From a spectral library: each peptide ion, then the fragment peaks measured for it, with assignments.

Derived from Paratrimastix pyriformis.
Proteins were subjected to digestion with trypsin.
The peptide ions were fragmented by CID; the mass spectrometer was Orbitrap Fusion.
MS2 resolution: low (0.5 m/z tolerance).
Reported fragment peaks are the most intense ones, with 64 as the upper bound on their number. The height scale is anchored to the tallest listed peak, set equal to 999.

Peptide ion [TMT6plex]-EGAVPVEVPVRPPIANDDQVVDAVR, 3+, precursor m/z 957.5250
345.3		163 = y_3+
346.3		39
359.2		55 = b_1+
416.2		99 = b_2+
459.3		99 = a_3+
460.3		34
487.3		316 = b_3+
488.3		68 = b_3+ M+1
558.3		89 = a_4+
586.3		466 = b_4+
587.4		121 = b_4+ M+1
682.0		167 = b_11++
754.6		57
755.5		73
768.3		36 = y_7-H2O+
769.4		105 = y_7-NH3+
782.5		55 = b_6+
786.5		218 = y_7+
787.4		95 = y_7+ M+1
883.3		44
901.8		270
911.5		309 = b_7+
912.5		158 = b_7+ M+1
913.5		31
931.1		111 = y_17++
931.9		34
972.2		83
980.4		247 = y_18++
981.2		551
986.0		313 = b_17++
1010.6		118 = b_8+
1011.6		63 = b_8+ M+1
1043.4		545 = b_18++
1045.6		36
1107.1		50 = b_19++
1107.8		50
1134.5		46
1143.6		999 = y_21++
1144.8		35
1157.3		58
1192.7		51 = y_22++
1193.3		83
1206.5		35
1207.4		33
1228.6		46
1255.0		31
1257.3		224
1263.7		172 = b_22++
1264.4		461
1299.9		50
1321.7		101
1349.1		71
1350.0		53
1357.5		140
1358.5		204
1359.4		92
1384.9		38
1385.8		40
1499.8		38
1500.8		55
1508.7		110 = y_14+
1509.8		111 = y_14+ M+1
1941.1		32
1942.1		73
Assignment confidence: 0.99

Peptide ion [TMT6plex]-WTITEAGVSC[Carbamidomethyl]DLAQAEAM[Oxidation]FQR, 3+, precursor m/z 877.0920
363.2		88
450.2		362 = y_3+
451.4		76 = y_3+ M+1
476.3		98
495.0		146
534.4		87 = y_9++
544.2		175
547.2		106
597.3		227 = y_4+
630.3		161 = b_3+
631.3		124
655.4		78
668.3		457 = y_5+
669.3		91 = y_5+ M+1
699.1		77
721.5		134
725.6		173 = b_11++
731.1		157
745.8		91
772.2		78 = y_13++
781.6		104
782.5		110
786.9		84
797.3		427 = y_6+
798.4		207 = y_6+ M+1
804.1		75
805.3		92
817.1		131
818.0		186
821.4		80 = y_14++
849.8		88 = y_15++
850.8		108
855.6		147
856.3		420
859.6		193
860.7		401
866.2		127
868.4		381 = y_7+
869.6		157 = y_7+ M+1
910.4		112
917.3		999 = b_15++
919.3		86
931.5		196 = b_6+
932.5		111 = b_6+ M+1
981.6		138 = b_16++
988.6		149 = b_7+
989.4		99 = b_7+ M+1
996.4		363 = y_8+
997.5		160 = y_8+ M+1
1016.8		78
1017.4		87 = b_17++
1067.5		179 = y_9+
1068.5		168
1087.6		731 = b_8+
1088.7		390 = b_8+ M+1
1089.8		155
1091.0		259
1094.3		98
1174.6		99 = b_9+
1228.8		171
1449.7		114 = b_11+
1633.9		86 = b_13+
1634.9		122
1762.6		79
Assignment confidence: 0.99

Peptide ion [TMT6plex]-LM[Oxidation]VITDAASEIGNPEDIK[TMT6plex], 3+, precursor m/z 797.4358
297.3		93
376.3		401 = y_1+
415.8		103 = y_5++
447.2		141
462.2		644 = a_2+
463.2		79
489.4		86 = y_2+
495.4		128
530.8		206
565.3		116 = b_9-H2O++
568.6		99
575.3		190
604.1		108
626.4		104
629.7		433 = b_10-H2O++
671.2		82
687.0		231
695.4		226 = b_11++
699.3		113
702.7		135
703.5		117
714.8		143
716.8		90
718.9		110
724.0		212 = b_12++
735.3		97
744.2		149
747.8		83
754.9		85
757.9		104
761.1		78
765.5		508
766.2		117
767.1		127
770.0		131
772.1		276 = b_13-H2O++
776.2		107
778.8		144
780.4		214
782.5		151
785.8		317
786.7		195
788.5		120
830.5		555 = y_5+
876.4		114
878.5		182
914.2		193
918.3		118
920.6		100
937.9		93
944.2		139
945.2		137
990.7		101
999.3		79 = b_17-H2O++
1001.4		291 = y_7+
1007.9		176
1008.5		154 = b_17++
1019.5		231
1057.8		117
1060.8		148 = b_8+
1061.8		113 = b_8+ M+1
1132.6		999
1134.3		112
1561.0		84 = b_13+
Assignment confidence: 0.99

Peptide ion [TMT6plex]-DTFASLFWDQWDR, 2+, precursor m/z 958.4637
490.1		91
588.2		102
593.3		218 = b_3+
594.5		102 = b_3+ M+1
604.2		999 = y_4+
605.2		288 = y_4+ M+1
636.3		101 = a_4+
664.4		268 = b_4+
674.4		119
720.3		107
751.3		174 = b_5+
752.3		93 = b_5+ M+1
824.0		138
832.5		99
846.2		159
847.4		113
852.8		89
864.4		213 = b_6+
865.5		263
869.6		90
885.0		120
888.7		121
893.1		90
897.6		94
905.3		256 = y_6+
906.2		196
913.6		107
914.7		103
921.5		89
934.7		112
936.8		134
937.9		92
941.2		136
942.2		252
949.7		91 = prec-H2O++
950.4		128
983.7		106
996.7		87
1011.6		389 = b_7+
1012.5		290 = b_7+ M+1
1047.9		329
1052.5		144 = y_7+
1053.6		150
1071.7		216
1109.4		351
1116.1		126
1152.6		122
1172.6		103
1198.7		89
1220.9		91
1253.8		235
1312.8		482 = b_9+
1313.8		799
1314.7		98
1323.7		87 = y_10+
1324.7		166
1328.4		143
1571.9		104 = y_12+
1572.8		276
1741.9		140 = b_12+
1742.9		372
1758.8		137
1759.8		218
1761.8		140
Assignment confidence: 0.99

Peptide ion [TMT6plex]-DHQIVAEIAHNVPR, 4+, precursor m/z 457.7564
175.2		27 = y_1+
227.7		68
230.2		16
241.9		72
250.3		111
272.2		60 = y_2+
291.9		62
296.9		83
300.2		19
305.2		36
305.8		605 = b_3++
306.9		17
311.9		165 = y_5++
339.7		67
345.2		74 = b_1+
347.2		36 = y_6++
348.3		210
353.6		87
362.4		345 = b_4++
369.4		40
371.3		62 = y_3+
385.2		16
397.9		35
403.9		187 = y_7++
412.1		131 = b_5++
433.7		20
438.4		34
439.4		30
442.8		35
443.8		518
447.3		37
449.2		288
464.2		59 = b_2-H2O+
468.6		73
481.1		37
482.3		354 = b_2+
483.4		85 = b_2+ M+1
485.3		209 = y_4+
486.7		101 = b_11+++
495.0		32
495.8		19
498.0		22
503.1		65
504.0		475 = y_9++
512.0		207 = b_7++
514.2		20
544.8		32
553.6		999 = y_10++
560.0		44
568.5		74 = b_8++
595.2		23
603.9		32 = b_9++
610.2		531 = y_11++ or b_3+
622.3		81 = y_5+
623.3		27 = y_5+ M+1
627.4		21
665.5		62
674.1		33
693.4		63 = y_6+
694.4		18 = y_6+ M+1
723.4		19 = b_4+
735.4		17
740.4		23
806.5		18 = y_7+
Assignment confidence: 0.99